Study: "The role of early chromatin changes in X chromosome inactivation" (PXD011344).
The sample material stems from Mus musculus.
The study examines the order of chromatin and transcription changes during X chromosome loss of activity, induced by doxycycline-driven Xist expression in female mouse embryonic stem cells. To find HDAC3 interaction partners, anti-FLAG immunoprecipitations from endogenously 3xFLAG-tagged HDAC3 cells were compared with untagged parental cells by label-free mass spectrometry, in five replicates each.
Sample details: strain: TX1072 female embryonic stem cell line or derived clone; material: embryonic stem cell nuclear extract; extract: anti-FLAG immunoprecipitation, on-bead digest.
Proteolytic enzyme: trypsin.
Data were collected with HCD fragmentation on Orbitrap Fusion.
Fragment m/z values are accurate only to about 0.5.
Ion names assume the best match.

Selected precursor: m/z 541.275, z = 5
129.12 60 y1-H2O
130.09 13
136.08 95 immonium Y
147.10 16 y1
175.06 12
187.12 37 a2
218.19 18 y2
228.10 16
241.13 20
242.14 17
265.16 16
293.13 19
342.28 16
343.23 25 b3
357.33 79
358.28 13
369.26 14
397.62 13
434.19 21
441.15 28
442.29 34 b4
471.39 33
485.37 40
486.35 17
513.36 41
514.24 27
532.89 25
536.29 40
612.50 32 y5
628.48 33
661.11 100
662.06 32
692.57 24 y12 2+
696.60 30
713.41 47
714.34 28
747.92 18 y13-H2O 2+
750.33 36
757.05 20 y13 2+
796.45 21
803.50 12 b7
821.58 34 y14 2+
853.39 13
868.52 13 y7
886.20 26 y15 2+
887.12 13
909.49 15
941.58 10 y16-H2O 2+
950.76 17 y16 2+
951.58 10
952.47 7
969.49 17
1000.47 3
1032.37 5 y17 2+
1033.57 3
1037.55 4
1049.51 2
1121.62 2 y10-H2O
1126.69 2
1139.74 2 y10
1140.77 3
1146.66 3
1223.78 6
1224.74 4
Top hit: TLQVVVYEEEEEDGTLKQHKEAK
Chance of being right: 95%
Calculated mass: 2701.3447 Da; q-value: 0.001; Neutral mass: 2701.339 Da